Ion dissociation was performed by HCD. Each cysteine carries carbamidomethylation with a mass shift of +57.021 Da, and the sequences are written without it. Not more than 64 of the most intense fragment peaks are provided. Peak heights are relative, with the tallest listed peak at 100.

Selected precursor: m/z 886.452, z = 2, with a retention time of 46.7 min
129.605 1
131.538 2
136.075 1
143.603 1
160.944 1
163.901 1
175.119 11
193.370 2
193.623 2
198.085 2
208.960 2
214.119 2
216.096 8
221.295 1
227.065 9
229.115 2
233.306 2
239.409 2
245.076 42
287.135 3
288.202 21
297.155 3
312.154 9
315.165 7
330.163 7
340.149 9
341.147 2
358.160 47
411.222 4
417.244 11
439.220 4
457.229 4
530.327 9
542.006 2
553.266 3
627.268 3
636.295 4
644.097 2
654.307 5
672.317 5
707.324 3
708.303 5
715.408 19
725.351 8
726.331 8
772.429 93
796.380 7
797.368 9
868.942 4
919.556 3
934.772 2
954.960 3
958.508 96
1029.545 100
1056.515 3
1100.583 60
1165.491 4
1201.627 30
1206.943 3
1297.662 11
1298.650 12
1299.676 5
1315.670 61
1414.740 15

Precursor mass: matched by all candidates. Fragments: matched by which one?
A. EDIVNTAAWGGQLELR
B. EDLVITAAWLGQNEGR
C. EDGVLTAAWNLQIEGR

A; EDIVNTAAWGGQLELR. Ion types: b and y; matched: 16 for A, 7 for B and 4 for C.

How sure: 0.99
Peaks accounted for: 175.119 = y1, 198.085 = int NT-H2O, 214.119 = int VN, 216.096 = int NT, 227.065 = b2-H2O, 245.076 = b2, 287.135 = int NTA, 288.202 = y2, 297.155 = int VNT-H2O, 315.165 = int VNT, 330.163 = a3, 340.149 = b3-H2O, 358.160 = b3, 417.244 = y3, 439.220 = b4-H2O, 457.229 = b4, 530.327 = y4, 654.307 = b6-H2O, 672.317 = b6, 715.408 = y6, 725.351 = b7-H2O, 726.331 = b7-NH3, 772.429 = y7, 796.380 = b8-H2O, 797.368 = b8-NH3, 958.508 = y8, 1029.545 = y9, 1100.583 = y10, 1201.627 = y11, 1297.662 = y12-H2O, 1298.650 = y12-NH3, 1315.670 = y12, 1414.740 = y13